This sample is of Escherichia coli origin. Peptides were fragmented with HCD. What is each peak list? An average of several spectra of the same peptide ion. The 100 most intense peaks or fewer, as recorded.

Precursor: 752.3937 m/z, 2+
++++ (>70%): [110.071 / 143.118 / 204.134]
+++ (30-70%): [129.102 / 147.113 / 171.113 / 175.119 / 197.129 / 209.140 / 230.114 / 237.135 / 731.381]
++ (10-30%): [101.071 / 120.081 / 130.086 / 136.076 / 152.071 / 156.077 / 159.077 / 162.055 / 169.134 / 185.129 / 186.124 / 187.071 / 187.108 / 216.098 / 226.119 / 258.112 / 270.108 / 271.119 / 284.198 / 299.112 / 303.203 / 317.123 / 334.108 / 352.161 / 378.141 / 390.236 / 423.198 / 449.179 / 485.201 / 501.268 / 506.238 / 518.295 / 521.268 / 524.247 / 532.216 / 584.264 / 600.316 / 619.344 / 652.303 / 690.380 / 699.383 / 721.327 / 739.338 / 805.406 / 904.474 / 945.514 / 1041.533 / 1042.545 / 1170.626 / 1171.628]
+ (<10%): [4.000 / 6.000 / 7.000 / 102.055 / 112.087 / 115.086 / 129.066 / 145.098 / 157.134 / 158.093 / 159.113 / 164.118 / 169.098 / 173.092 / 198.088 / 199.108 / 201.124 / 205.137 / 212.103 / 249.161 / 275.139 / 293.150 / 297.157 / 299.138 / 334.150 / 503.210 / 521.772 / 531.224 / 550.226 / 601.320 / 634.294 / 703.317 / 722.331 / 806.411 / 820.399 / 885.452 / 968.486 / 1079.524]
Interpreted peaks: 204.13 (y2) | 143.12 (a2) | 110.07 (Imm-H) | 171.11 (b2) | 129.10 (y1-H2O) | 147.11 (y1) | 230.11 (int(TQ)) | 209.14 (int(HV-CO)) | 237.14 (int(HV)) | 130.09 (y1-NH3) | 805.41 (y8) | 390.24 (y4) | 1041.53 (y10) | 303.20 (y3) | 904.47 (y9) | 186.12 (y2-H2O) | 101.07 (Imm-Q) | 352.16 (int(HVD)) | 187.07 (int(DA)) | 136.08 (Imm-Y) | 521.27 (y10++) | 690.38 (y7) | 600.32 (b5) | 284.20 (b3) | 317.12 (int(Y(ox)H)) | 187.11 (y2-NH3) | 423.20 (int(HVDA)) | 619.34 (y6) | 1042.55 (y10 isotope) | 159.08 (int(DA-CO)) | 216.10 (int(QS)) | 699.38 (b6) | 501.27 (y5-NH3) | 518.30 (y5) | 198.09 (int(QS-H2O)) | 885.45 (b8) | 293.15 (int(IY(ox))) | 521.77 (y10++ isotope) | 212.10 (int(TQ-H2O)) | 968.49 (b9-H2O) | 806.41 (y8 isotope) | 173.09 (int(AT)) | 531.22 (int(Y(ox)HVD)) | 205.14 (y2 isotope) | 145.10 (int(AT-CO)) | 601.32 (b5 isotope)
Best match: GIIY(ox)HVDATQSVGK (prob. 99%)
Molecular formula: C66H106N18O22
Calculated monoisotopic mass: 1502.7729 Da
Bonds covered: 12 of 13
Protein: Cysteine desulfurase IscS (iscS, P0A6B7)
Protein positions: 174-187
Protein's organism: Escherichia coli